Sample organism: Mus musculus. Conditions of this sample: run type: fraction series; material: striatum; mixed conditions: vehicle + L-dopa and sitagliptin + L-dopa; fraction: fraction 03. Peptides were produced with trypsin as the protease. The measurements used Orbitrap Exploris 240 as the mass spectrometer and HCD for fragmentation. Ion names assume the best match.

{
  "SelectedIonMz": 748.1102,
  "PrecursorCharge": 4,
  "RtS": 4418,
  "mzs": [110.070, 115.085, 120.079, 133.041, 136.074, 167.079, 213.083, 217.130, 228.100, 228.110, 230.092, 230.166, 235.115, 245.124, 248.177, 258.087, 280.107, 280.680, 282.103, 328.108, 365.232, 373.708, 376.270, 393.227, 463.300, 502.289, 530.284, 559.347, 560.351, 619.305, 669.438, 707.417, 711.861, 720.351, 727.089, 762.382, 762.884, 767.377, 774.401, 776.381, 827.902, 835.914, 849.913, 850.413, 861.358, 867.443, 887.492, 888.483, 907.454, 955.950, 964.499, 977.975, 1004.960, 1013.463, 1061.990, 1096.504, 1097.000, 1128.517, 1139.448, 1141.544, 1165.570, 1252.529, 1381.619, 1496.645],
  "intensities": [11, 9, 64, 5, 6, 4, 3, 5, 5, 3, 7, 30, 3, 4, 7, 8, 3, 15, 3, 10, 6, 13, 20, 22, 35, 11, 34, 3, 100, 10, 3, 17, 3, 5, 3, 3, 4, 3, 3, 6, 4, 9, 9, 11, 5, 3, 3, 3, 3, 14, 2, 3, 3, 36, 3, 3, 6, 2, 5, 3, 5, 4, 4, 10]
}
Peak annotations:
mz,ion
376.270,y1 +K(+229.16)
463.300,y2 +S
560.351,y3 +P
280.680,y3 2+
707.417,y4 +F
867.443,y5 +C(+57.02)
964.499,y6 +P
393.227,b1 +(+229.16)-Y
530.284,b2 +H
774.401,b4 +PF
1165.570,b7 +LYD
776.381,b10 2+ +RET
849.913,b11 2+ +F
955.950,b13 2+ +PD
1013.463,b14 2+ +D
1061.990,b15 2+ +P
850.413,y5-NH3
767.377,b10-H2O 2+
1004.960,b14-NH3 2+
365.232,a1
502.289,a2
213.083,internal-PD
217.130,internal-PF-CO
230.092,internal-PC(+57.02)-CO
235.115,internal-HP
245.124,internal-PF
258.087,internal-PC(+57.02)
328.108,internal-PDD
110.070,imm(H)
120.079,imm(F)
133.041,imm(C(cam))
136.074,imm(Y)
230.166,intact tag
Peptide: (+229.16)-YHPFLYDRETFPDDPC(+57.02)FPSK(+229.16)
Certainty: very strong, 99%
Other candidates: none
Modifications: a TMT 6/10/11-plex tag on the N-terminus, carbamidomethylation on C16 and a TMT 6/10/11-plex tag on K20
Calculated monoisotopic mass: 2988.4522 Da
Cleavages seen: 13 of 19
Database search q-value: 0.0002
Source protein: Structural maintenance of chromosomes flexible hinge domain-containing protein 1 (Smchd1, Q6P5D8)
Species: Mus musculus
Observed mass: 2988.412 Da